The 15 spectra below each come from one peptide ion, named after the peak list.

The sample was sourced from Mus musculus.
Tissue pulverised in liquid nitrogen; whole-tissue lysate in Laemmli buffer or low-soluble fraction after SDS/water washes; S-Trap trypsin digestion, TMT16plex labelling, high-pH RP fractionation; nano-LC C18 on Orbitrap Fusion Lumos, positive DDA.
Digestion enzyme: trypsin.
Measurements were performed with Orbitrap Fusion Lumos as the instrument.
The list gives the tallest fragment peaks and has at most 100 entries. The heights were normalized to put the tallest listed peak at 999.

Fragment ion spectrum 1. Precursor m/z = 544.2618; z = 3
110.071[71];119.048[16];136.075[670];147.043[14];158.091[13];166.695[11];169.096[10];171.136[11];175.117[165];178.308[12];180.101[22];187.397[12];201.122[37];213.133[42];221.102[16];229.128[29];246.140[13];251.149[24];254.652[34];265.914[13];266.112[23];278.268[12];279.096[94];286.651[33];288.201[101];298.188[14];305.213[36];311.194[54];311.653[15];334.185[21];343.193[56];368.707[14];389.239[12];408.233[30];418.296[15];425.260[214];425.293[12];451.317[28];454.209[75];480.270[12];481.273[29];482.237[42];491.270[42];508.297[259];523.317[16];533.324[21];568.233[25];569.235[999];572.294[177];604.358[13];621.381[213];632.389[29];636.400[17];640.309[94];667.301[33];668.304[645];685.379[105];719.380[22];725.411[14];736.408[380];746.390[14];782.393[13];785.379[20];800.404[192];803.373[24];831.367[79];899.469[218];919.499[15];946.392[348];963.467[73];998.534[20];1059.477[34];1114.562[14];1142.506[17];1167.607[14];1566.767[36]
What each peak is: y1 +R 175.117, y2 +L 288.201, y3 +H 425.260, y3^2+ 213.133, y4 +M[+15.9949] 572.294, y4^2+ 286.651, y5 +I 685.379, y5^2+ 343.193, y6 +D 800.404, y7 +Y 963.467, y7^2+ 482.237, b1 +[+304.2071]-C[+45.9877] 454.209, b2 +D 569.235, b3 +V 668.304, b4 +Y 831.367, b5 +D 946.392, b6 +I 1059.477, y1-NH3 158.091, y3-NH3 408.233, y4-CH4SO 508.297, y4-CH4SO^2+ 254.652, y5-CH4SO 621.381, y5-CH4SO^2+ 311.194, y6-CH4SO 736.408, y6-H2O 782.393, y7-CH4SO 899.469, y8-CH4SO 998.534, b7-CH4SO 1142.506, a3 640.309, a4 803.373, HL internal 251.149, YD internal 279.096, immonium H 110.071, immonium Y 136.075, cleaved tag 305.213
ID: [+304.2071]-C[+45.9877]DVYDIM[+15.9949]HLR - fairly high, 90%

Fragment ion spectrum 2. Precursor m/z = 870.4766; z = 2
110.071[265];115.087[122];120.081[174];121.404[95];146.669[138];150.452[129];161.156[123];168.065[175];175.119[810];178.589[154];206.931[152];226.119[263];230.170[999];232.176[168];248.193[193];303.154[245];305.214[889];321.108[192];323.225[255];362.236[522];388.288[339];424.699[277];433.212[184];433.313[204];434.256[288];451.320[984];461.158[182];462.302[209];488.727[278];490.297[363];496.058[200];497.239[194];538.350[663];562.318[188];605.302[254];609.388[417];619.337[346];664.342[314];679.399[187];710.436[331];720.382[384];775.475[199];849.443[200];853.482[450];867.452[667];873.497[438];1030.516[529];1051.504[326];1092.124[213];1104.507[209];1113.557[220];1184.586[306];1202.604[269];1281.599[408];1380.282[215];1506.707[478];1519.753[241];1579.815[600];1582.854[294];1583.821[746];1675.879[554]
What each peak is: y1 +K(+304.21) 451.320, y2 +S 538.350, y3 +A 609.388, y4 +T 710.436, y5 +Y 873.497, b1 +(+304.21)-G 362.236, b2 +Q 490.297, b3 +E 619.337, b4 +T 720.382, b5 +F 867.452, b6 +Y 1030.516, b8 +TA 1202.604, b5-H2O 849.443, b7-H2O 1113.557, b8-H2O 1184.586, a2 462.302, immonium F 120.081, cleaved tag 305.214
ID: (+304.21)-GQETFYTASK(+304.21) - high, 99%
Precursor mass error: -0.0 ppm
Explained intensity: 39%
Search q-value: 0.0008

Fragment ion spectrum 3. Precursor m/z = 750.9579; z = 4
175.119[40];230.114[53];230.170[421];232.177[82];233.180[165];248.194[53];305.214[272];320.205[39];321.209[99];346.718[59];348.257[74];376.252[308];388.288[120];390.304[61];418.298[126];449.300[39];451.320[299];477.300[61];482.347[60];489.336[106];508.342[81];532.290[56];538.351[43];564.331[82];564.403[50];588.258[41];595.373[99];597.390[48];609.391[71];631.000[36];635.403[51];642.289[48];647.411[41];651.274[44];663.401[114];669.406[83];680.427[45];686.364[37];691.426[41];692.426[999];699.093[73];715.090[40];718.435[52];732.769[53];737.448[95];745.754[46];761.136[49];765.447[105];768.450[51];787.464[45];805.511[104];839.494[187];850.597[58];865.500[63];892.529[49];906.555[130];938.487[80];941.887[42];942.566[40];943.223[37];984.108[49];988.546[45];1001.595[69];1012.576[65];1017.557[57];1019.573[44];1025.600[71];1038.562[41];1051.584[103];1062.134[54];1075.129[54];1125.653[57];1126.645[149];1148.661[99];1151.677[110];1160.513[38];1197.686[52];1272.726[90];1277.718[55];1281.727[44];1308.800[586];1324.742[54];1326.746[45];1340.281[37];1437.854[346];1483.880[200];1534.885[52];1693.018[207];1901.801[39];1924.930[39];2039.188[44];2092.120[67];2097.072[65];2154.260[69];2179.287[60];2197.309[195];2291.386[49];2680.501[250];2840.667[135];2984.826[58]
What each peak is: y1 +K(+304.21) 451.320, y2 +S 538.351, y3 +G 595.373, y4 +P 692.426, y4^2+ 346.718, y5 +L 805.511, y6 +T 906.555, y10 1693.018, y13^2+ +TED 1019.573, b1 +(+304.21)-I 418.298, b2 +K(+304.21) 850.597, b3^2+ +L 482.347, b5^2+ +TE 597.390, b6 +D 1308.800, b8 +PE 1534.885, b9^2+ +K(+304.21) 984.108, b10^3+ +Q 699.093, b11^3+ +T 732.769, b11-NH3 2179.287, b12-H2O 2291.386, a1 390.304, PEK(+304.21)Q internal 787.464, PEK(+304.21)QTL internal 1001.595, cleaved tag 305.214
ID: (+304.21)-IK(+304.21)LTEDPEK(+304.21)QTLPGSK(+304.21) - high, 99%
Precursor mass error: +0.4 ppm
Explained intensity: 36%
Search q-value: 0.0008

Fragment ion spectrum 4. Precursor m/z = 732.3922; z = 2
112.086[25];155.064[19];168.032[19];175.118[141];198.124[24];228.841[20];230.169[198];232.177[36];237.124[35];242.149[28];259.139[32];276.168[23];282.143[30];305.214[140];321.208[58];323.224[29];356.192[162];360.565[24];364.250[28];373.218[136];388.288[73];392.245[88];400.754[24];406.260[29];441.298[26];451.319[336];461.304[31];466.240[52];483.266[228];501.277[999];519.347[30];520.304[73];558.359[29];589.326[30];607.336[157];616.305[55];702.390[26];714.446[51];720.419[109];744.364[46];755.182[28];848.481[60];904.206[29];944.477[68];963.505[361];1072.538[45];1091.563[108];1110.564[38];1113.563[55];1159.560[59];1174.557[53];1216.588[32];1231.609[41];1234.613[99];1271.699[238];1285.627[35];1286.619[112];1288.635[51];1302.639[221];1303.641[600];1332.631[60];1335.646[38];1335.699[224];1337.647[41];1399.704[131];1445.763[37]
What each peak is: y1 +R 175.118, y2 +T 276.168, y3 +P 373.218, y4 +Q 501.277, y5 +D 616.305, y6 +Q 744.364, y8 +SL 944.477, y9 +Q 1072.538, b1 +(+304.21)-S 392.245, b2 +Q 520.304, b3 +S 607.336, b4 +L 720.419, b5 +Q 848.481, b6 +D 963.505, b7 +Q 1091.563, y2-NH3 259.139, y3-NH3 356.192, y4-H2O 483.266, b3-H2O 589.326, a1 364.250, LQ internal 242.149, immonium R-NH3 112.086, cleaved tag 305.214
ID: (+304.21)-SQSLQDQPTR - high, 99%
Precursor mass error: -0.1 ppm
Explained intensity: 48%
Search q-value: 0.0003

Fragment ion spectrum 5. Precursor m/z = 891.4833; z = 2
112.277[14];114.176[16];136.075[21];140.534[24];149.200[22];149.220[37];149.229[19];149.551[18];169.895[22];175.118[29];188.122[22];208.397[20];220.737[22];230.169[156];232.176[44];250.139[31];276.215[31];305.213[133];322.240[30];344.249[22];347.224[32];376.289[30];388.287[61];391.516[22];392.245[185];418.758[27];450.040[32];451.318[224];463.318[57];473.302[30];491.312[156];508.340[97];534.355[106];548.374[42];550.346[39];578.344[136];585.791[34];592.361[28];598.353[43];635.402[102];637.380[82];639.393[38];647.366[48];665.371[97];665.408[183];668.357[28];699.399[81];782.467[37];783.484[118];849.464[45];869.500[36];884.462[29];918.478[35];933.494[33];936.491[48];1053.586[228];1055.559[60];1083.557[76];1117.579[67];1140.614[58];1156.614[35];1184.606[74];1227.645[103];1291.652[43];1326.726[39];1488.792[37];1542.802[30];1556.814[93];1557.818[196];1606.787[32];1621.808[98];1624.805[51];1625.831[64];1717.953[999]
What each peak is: y1 +K(+304.21) 451.318, y2 +M(+15.99) 598.353, y3 +T 699.399, y5 +SF 933.494, y7 +PS 1117.579, y9 +SS 1291.652, b1 +(+304.21)-S 392.245, b2 +V 491.312, b3 +S 578.344, b4 +S 665.371, b6 +PS 849.464, b7 +S 936.491, b8 +F 1083.557, b9 +T 1184.606, y2-CH4SO 534.355, y3-CH4SO 635.402, y4-CH4SO 782.467, y5-CH4SO 869.500, y7-CH4SO 1053.586, y8-CH4SO 1140.614, y9-CH4SO 1227.645, b2-H2O 473.302, b4-H2O 647.366, b7-H2O 918.478, a2 463.318, a3 550.346, a4 637.380, a8 1055.559, a9 1156.614, cleaved tag 305.213
ID: (+304.21)-SVSSPSSFTM(+15.99)K(+304.21) - high, 99%
Precursor mass error: -0.3 ppm
Explained intensity: 45%
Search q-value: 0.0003

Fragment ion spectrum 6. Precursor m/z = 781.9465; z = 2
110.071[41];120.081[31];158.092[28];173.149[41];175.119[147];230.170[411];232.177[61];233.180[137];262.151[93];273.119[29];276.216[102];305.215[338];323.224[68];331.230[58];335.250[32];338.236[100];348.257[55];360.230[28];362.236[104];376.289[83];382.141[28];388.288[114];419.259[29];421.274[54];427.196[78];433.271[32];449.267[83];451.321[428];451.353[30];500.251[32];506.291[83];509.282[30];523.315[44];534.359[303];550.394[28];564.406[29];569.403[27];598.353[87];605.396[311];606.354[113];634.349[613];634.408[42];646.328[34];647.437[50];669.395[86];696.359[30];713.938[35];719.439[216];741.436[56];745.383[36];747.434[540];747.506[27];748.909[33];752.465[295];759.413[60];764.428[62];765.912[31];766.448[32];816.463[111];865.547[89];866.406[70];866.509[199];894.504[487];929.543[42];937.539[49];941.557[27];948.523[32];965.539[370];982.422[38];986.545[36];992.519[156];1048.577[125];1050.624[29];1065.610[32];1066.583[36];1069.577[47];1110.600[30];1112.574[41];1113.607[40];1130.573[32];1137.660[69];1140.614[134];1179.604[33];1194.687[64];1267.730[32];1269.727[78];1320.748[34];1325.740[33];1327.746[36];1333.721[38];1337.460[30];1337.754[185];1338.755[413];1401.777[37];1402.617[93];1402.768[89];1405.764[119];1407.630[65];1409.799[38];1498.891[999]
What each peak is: y1 +K(+304.21) 451.321, y2 +M(+15.99) 598.353, y3 +A 669.395, y4 +F 816.463, y5 +I 929.543, b1 +(+304.21)-G 362.236, b2 +S 449.267, b3 +G 506.291, b4 +Q 634.349, b5 +I 747.434, b6 +F 894.504, b7 +A 965.539, b8 +M(+15.99) 1112.574, y2-CH4SO 534.359, y3-CH4SO 605.396, y4-CH4SO 752.465, y5-CH4SO 865.547, y7-CH4SO 1050.624, y8-CH4SO 1137.660, b8-CH4SO 1048.577, a2 421.274, a4 606.354, a5 719.439, a6 866.509, a7 937.539, SGQ internal 273.119, immonium F 120.081, cleaved tag 305.215
ID: (+304.21)-GSGQIFAM(+15.99)K(+304.21) - high, 99%
Precursor mass error: +0.1 ppm
Explained intensity: 49%
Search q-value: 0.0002

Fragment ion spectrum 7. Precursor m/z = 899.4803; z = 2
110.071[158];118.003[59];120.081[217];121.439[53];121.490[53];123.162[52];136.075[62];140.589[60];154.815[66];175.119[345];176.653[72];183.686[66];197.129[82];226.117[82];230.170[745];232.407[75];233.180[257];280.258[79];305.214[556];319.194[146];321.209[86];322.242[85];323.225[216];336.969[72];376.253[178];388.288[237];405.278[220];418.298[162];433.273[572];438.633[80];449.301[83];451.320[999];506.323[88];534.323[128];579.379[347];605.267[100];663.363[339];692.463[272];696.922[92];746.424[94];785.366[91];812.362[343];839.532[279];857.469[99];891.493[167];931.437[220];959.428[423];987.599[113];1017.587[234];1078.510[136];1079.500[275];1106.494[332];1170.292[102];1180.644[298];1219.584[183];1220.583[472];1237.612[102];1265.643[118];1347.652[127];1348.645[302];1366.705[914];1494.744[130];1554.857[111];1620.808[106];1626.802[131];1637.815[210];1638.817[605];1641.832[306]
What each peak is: y1 +K[+304.2071] 451.320, y2 +Q 579.379, y3 +L 692.463, y4 +F 839.532, b1 +[+304.2071]-Q 433.273, b2 +T 534.323, b3 +E 663.363, b4 +C[+45.9877] 812.362, b5 +F 959.428, b6 +F 1106.494, b7 +L 1219.584, b8 +Q 1347.652, a1 405.278, a2 506.323, a5 931.437, a6 1078.510, immonium F 120.081, cleaved tag 305.214
ID: [+304.2071]-QTEC[+45.9877]FFLQK[+304.2071] - fairly high, 90%

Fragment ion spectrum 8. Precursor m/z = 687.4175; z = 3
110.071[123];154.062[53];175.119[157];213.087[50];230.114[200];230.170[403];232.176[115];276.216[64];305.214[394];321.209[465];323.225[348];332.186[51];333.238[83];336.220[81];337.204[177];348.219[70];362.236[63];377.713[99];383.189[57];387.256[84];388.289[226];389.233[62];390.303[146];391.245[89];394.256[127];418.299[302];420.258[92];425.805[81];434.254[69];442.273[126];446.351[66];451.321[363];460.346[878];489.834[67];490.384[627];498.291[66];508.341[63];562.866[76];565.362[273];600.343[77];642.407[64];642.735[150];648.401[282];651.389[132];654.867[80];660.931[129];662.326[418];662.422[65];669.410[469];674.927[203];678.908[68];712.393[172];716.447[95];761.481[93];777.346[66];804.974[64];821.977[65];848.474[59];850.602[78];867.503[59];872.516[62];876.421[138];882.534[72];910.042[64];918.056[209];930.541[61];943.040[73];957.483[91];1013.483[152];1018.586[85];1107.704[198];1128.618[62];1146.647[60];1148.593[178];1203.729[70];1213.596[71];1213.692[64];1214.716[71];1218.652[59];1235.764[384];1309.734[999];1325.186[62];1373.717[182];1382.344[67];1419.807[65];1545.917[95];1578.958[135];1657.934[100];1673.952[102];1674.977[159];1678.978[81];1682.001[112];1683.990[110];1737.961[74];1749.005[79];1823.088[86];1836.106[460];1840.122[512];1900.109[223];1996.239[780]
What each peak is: y1 +K(+304.21) 451.321, y2 +N 565.362, y3 +M(+15.99) 712.393, y8^2+ 821.977, b1 +(+304.21)-I 418.299, b2 +K(+304.21) 850.602, b2^2+ 425.805, b3^2+ +Q 489.834, b4 +E 1107.704, b5 +Q 1235.764, b6^2+ +L 674.927, y3-CH4SO 648.401, y4-CH4SO 761.481, y6-CH4SO 1018.586, y7-CH4SO 1146.647, y8-CH4SO 1578.958, b8-CH4SO 1545.917, a1 390.303, cleaved tag 305.214
ID: (+304.21)-IK(+304.21)QEQLM(+15.99)NK(+304.21) - fairly high, 90%
Precursor mass error: +1.2 ppm
Explained intensity: 21%
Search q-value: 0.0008

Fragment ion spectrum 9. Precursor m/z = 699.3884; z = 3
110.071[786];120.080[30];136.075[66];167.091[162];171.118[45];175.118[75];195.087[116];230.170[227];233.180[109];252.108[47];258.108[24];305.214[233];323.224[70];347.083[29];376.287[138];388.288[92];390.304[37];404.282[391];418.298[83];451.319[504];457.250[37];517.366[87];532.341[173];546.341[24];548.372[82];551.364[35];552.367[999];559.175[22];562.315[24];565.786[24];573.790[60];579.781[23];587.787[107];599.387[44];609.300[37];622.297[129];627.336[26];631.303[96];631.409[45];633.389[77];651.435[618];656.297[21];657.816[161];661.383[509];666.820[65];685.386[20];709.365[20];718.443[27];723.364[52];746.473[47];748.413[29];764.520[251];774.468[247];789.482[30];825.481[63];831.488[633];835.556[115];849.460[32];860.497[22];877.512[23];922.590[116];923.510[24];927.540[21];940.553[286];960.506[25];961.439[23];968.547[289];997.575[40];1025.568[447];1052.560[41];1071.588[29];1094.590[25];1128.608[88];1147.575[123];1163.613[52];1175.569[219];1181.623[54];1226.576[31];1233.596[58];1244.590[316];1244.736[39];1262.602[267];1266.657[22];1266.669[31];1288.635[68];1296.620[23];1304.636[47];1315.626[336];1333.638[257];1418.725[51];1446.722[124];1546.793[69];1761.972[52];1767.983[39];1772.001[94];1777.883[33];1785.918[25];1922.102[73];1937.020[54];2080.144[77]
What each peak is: y1 +K[+304.2071] 451.319, y2 +T 552.367, y3 +V 651.435, y4 +L 764.520, y5 +A 835.556, y6 +S 922.590, y7 +C[+45.9877] 1071.588, y8 +G 1128.608, b1 +[+304.2071]-V 404.282, b2 +Q 532.341, b3 +E 661.383, b4 +L 774.468, b5 +G 831.488, b6 +H 968.547, b7 +G 1025.568, b8^2+ +C[+45.9877] 587.787, b9^2+ +S 631.303, b10^2+ +A 666.820, b11^2+ +L 723.364, y12-H2O 1546.793, b9-H2O^2+ 622.297, b10-H2O^2+ 657.816, a1 376.287, a3 633.389, a4 746.473, a6 940.553, a7 997.575, GH-CO internal 167.091, GH internal 195.087, GHG internal 252.108, QE internal 258.108, immonium H 110.071, cleaved tag 305.214
ID: [+304.2071]-VQELGHGC[+45.9877]SALVTK[+304.2071] - fairly high, 90%

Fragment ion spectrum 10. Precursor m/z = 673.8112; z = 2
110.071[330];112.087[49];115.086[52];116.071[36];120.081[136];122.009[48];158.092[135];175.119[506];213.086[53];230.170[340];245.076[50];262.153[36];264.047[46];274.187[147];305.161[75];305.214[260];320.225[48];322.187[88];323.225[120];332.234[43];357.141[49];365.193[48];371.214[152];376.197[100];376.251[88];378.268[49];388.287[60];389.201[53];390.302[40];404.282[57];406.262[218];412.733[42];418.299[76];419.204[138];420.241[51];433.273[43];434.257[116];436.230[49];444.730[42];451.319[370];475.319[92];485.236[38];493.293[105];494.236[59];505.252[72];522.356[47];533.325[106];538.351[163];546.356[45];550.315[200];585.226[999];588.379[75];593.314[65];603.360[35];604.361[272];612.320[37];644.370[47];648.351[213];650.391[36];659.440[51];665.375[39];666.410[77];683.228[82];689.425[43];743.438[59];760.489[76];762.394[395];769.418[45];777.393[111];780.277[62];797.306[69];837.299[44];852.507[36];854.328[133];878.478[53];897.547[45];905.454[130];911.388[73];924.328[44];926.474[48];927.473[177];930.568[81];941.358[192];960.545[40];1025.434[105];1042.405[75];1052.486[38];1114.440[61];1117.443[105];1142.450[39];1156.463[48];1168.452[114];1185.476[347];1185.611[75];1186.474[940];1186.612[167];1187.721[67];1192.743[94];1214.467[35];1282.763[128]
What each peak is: y1 +R 175.119, y2 +F 322.187, y3 +N 436.230, y4 +C[+45.9877] 585.226, y6 +PD 797.306, y7 +G 854.328, y8 +S 941.358, b1 +[+304.2071]-T 406.262, b2 +S 493.293, b3 +G 550.315, b5 +PD 762.394, b6 +C[+45.9877] 911.388, b7 +N 1025.434, y1-NH3 158.092, y2-NH3 305.161, y3-NH3 419.204, y5-NH3 683.228, y6-NH3 780.277, y7-NH3 837.299, y8-NH3 924.328, a1 378.268, SGPD internal 357.141, immonium R-NH3 112.087, immonium F 120.081, cleaved tag 305.214
ID: [+304.2071]-TSGPDC[+45.9877]NFR - fairly high, 90%

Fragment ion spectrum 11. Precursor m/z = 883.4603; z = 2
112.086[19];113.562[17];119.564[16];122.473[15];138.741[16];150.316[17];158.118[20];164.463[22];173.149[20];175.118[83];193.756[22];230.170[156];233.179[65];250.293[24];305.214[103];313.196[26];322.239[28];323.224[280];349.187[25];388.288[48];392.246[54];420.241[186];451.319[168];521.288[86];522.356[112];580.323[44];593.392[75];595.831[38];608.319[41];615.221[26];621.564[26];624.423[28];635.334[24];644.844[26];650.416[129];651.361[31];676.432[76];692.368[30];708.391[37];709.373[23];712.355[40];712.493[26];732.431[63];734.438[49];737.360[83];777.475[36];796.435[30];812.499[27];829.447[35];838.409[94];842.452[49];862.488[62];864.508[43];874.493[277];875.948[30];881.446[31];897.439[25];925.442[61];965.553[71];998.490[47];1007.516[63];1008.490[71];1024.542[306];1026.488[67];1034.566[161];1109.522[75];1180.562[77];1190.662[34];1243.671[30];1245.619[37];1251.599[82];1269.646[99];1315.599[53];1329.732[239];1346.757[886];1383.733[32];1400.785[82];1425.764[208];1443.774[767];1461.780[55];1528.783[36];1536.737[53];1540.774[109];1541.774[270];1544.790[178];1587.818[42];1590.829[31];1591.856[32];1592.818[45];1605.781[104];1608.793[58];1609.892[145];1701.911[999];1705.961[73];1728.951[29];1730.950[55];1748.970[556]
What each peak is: y1 +K(+304.21) 451.319, y2 +A 522.356, y3 +A 593.392, y9 1245.619, b1 +(+304.21)-S 392.246, b2 +E 521.288, b3 +S 608.319, b4 +E 737.360, b5 +T 838.409, b6 +S 925.442, b7 +T 1026.488, b10 +M(+15.99)AA 1315.599, y4-CH4SO 676.432, y5-CH4SO 777.475, y6-CH4SO 864.508, y7-CH4SO 965.553, b8-CH4SO 1109.522, b9-CH4SO 1180.562, b10-CH4SO 1251.599, a3 580.323, a7 998.490, cleaved tag 305.214
ID: (+304.21)-SESETSTM(+15.99)AAK(+304.21) - fairly high, 90%
Precursor mass error: -0.0 ppm
Explained intensity: 16%
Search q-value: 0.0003

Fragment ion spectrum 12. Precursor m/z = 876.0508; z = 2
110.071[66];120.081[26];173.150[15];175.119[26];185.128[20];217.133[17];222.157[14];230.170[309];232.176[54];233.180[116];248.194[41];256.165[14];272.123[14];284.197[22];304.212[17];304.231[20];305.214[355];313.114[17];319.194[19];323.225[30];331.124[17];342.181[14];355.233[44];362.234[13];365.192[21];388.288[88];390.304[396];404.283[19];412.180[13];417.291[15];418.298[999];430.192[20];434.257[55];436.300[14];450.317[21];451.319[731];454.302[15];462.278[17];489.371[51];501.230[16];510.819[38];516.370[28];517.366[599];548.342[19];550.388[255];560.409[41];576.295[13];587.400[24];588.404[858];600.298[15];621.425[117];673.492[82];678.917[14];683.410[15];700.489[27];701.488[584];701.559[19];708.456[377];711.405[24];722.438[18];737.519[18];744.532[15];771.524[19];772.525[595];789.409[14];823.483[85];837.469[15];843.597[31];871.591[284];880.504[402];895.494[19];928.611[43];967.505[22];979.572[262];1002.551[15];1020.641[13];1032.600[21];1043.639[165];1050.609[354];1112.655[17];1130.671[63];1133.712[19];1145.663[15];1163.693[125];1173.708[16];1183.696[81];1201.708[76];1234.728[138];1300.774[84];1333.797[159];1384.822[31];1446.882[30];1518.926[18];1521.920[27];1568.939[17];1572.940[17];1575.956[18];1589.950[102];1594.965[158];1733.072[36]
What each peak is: y1 +K(+304.21) 451.319, y2 +V 550.388, y3 +A 621.425, y4 +S 708.456, y5 +D 823.483, y6 +G 880.504, y7 +V 979.572, y8 +A 1050.609, y9 +I 1163.693, y10 +A 1234.728, y11 +V 1333.797, b1 +(+304.21)-I 418.298, b2 +V 517.366, b3 +A 588.404, b4 +I 701.488, b5 +A 772.525, b6 +V 871.591, b7 +G 928.611, b8 +D 1043.639, b9 +S 1130.671, b10 +A 1201.708, b11 +V 1300.774, y8-H2O 1032.600, b9-H2O 1112.655, b10-H2O 1183.696, a1 390.304, a2 489.371, a3 560.409, a4 673.492, a5 744.532, a6 843.597, a10 1173.708, AI internal 185.128, AIA internal 256.165, VGD internal 272.123, VAI internal 284.197, GDSA internal 331.124, VAIA internal 355.233, cleaved tag 305.214
ID: (+304.21)-IVAIAVGDSAVK(+304.21) - high, 99%
Precursor mass error: +1.2 ppm
Explained intensity: 81%
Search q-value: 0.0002

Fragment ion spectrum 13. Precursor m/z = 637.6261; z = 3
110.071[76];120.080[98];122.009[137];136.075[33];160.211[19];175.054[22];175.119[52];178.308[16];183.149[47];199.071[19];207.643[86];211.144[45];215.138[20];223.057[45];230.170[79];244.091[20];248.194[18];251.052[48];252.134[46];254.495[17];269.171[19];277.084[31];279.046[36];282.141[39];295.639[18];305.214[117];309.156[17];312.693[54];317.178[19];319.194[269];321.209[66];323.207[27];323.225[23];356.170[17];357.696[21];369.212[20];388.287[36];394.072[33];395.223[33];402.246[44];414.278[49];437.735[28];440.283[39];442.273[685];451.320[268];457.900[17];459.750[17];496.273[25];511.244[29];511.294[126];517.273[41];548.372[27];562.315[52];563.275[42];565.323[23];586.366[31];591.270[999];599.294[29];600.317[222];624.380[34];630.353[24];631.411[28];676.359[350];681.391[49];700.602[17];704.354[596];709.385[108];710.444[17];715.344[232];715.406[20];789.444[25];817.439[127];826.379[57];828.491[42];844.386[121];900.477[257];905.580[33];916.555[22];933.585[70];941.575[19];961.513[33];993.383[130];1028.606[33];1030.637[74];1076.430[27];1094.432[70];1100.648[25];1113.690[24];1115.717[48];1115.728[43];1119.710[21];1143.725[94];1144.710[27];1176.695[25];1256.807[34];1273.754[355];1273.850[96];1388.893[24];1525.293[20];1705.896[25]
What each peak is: y1 +K[+304.2071] 451.320, y2 +C[+45.9877] 600.317, y3 +D 715.344, y4 +E 844.386, y5 +C[+45.9877] 993.383, y6 +T 1094.432, b1 +[+304.2071]-H 442.273, b2 +C[+45.9877] 591.270, b3 +L 704.354, b4 +L 817.439, b5^2+ +T 459.750, y4-H2O 826.379, y6-H2O 1076.430, b5-H2O 900.477, a1 414.278, a2 563.275, a3 676.359, a4 789.444, LT internal 215.138, TC[+45.9877]-CO internal 223.057, TC[+45.9877] internal 251.052, C[+45.9877]E internal 279.046, C[+45.9877]ED internal 394.072, immonium H 110.071, cleaved tag 305.214
ID: [+304.2071]-HC[+45.9877]LLTC[+45.9877]EDC[+45.9877]K[+304.2071] - fairly high, 90%

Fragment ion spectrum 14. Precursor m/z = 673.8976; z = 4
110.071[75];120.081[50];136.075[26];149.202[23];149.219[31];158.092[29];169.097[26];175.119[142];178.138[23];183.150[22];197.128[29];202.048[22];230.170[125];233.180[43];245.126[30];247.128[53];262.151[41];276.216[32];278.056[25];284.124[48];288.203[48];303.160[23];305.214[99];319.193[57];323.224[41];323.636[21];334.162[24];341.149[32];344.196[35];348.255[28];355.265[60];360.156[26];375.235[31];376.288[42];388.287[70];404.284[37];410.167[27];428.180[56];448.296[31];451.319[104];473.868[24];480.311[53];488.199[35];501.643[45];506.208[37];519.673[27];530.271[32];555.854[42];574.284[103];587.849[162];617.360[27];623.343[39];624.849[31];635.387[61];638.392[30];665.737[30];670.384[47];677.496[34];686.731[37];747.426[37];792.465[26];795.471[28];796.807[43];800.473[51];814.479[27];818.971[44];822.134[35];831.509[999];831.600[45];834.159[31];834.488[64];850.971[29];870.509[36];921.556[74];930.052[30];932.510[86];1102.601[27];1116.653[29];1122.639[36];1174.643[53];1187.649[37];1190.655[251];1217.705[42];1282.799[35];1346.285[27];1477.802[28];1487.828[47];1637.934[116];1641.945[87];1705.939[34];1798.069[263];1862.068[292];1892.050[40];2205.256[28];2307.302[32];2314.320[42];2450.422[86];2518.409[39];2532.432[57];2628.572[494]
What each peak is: y1 +R 175.119, y2 +S 262.151, y3 +L 375.235, y5 +FI 635.387, y7 +PV 831.509, y10 +PFD 1190.655, b5^3+ 501.643, b8 +PFD 1862.068, b10^3+ +PV 686.731, b11 +F 2205.256, y1-NH3 158.092, y2-NH3 245.126, y7-NH3 814.479, y14-CH4SO 1892.050, b8-CH4SO 1798.069, PVF internal 344.196, PFD internal 360.156, immonium F 120.081, cleaved tag 305.214
ID: (+304.21)-K(+304.21)M(+15.99)EGK(+304.21)PFDPVFILSR - high, 99%
Precursor mass error: +0.3 ppm
Explained intensity: 38%
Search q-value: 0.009

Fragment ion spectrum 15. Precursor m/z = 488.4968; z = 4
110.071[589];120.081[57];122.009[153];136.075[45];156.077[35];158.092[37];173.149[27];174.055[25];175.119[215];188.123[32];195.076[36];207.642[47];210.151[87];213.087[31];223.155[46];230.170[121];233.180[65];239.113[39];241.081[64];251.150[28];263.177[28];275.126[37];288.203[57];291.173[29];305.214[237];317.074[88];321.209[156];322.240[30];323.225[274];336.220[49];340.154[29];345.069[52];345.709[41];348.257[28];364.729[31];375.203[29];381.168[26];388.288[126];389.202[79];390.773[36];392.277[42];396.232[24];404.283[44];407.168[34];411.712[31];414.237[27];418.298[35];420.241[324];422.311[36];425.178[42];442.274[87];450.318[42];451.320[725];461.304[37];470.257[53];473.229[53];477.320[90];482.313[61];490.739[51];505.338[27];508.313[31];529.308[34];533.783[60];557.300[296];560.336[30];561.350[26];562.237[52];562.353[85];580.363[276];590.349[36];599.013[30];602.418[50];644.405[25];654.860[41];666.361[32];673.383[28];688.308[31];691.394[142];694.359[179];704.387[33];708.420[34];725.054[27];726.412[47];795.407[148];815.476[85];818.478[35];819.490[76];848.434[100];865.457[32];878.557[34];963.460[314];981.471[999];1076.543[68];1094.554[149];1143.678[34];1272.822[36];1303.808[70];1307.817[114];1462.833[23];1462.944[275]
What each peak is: y1 +K[+304.2071] 451.320, y2 +E 580.363, y3 +Q 708.420, b1 +[+304.2071]-D 420.241, b2 +H 557.300, b3 +H 694.359, b4 +T 795.407, b6 +AD 981.471, b7 +L 1094.554, y2-H2O 562.353, y3-NH3 691.394, y3-H2O^2+ 345.709, b4-H2O^2+ 389.202, b5-H2O 848.434, b6-H2O 963.460, b7-H2O 1076.543, a2 529.308, a3 666.361, HT internal 239.113, HH internal 275.126, HTAD internal 425.178, immonium H 110.071, cleaved tag 305.214
ID: [+304.2071]-DHHTADLC[+45.9877]QEK[+304.2071] - fairly high, 90%